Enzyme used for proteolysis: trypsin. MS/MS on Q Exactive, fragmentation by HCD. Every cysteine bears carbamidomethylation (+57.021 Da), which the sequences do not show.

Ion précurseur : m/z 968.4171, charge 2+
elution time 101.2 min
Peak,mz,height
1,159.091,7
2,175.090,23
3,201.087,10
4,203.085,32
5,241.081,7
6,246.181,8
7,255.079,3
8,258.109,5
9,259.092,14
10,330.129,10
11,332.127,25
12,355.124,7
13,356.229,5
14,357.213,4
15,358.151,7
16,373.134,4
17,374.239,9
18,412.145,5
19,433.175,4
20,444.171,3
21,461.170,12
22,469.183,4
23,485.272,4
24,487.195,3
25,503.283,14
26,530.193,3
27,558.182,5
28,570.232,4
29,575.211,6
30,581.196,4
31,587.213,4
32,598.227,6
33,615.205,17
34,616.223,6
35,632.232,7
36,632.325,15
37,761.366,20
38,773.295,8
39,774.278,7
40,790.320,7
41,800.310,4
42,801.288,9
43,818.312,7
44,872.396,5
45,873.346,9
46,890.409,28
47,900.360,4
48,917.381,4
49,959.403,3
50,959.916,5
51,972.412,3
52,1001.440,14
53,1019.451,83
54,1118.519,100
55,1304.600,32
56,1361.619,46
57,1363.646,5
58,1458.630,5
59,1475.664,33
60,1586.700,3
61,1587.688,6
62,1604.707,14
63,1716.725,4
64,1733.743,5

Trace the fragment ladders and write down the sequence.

The precursor, m/z 968.4171 with charge state 2+, has neutral mass 1934.820 Da.

Start at 19.018 (water plus a proton) and follow the y series from the C-terminus:
y2 246.181: +227.163 = a gap (could be K + V, in either order)
y3 374.239: +128.058 = Q
y4 503.283: +129.044 = E
y5 632.325: +129.042 = E
y6 761.366: +129.041 = E
y7 890.409: +129.043 = E
y8 1019.451: +129.042 = E
y9 1118.519: +99.068 = V
y10 1304.600: +186.081 = W
y11 1361.619: +57.019 = G
y12 1475.664: +114.045 = N
y13 1604.707: +129.043 = E
y14 1733.743: +129.036 = E
Taking the last y ion from MH+ leaves 202.08 = a gap (could be A + M, or T + T, in either order)

b ladder as read from the N-terminus, with a proton (1.007) as the base:
b2 203.085: +202.078 = a gap (could be A + M, or D + S, or T + T, in either order)
b3 332.127: +129.042 = E
b4 461.170: +129.043 = E
b5 575.211: +114.041 = N
b6 632.232: +57.021 = G
b7 818.312: +186.080 = W
b8 917.381: +99.069 = V

Putting the steps together: [gap 202.078]EENGWVEEEEEQ[gap 227.163]. This is not a full sequence.

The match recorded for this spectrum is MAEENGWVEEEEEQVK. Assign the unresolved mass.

The gap of 202.078 is MA, calculated 202.078.
The gap of 227.163 is VK, calculated 227.163.
Total: 1934.820 Da calculated, 1934.820 Da from the precursor.

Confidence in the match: confident, 99%
Matched peaks: imm W 159.09, a2 175.09, int AE 201.09, b2 203.09, int EE-H2O 241.08, y2 246.18, int EQ 258.11, int EE 259.09, int AEE 330.13, b3 332.13, int EEN-H2O 355.12, y3-H2O 356.23, y3-NH3 357.21, int NGW 358.15, int EEN 373.13, y3 374.24, a4 433.18, int AEEN 444.17, b4 461.17, y4-H2O 485.27, int ENGW 487.20, y4 503.28, b5-NH3 558.18, b5 575.21, b6-NH3 615.21, b6 632.23, y5 632.33, y6 761.37, a7 790.32, b7-H2O 800.31, b7-NH3 801.29, b7 818.31, y7-H2O 872.40, y7 890.41, b8-NH3 900.36, b8 917.38, precursor-H2O^2 959.40, y8-H2O 1001.44, y8 1019.45, y9 1118.52, y10 1304.60, y11 1361.62, y12-NH3 1458.63, y12 1475.66, y13-H2O 1586.70, y13-NH3 1587.69, y13 1604.71, y14-NH3 1716.73, y14 1733.74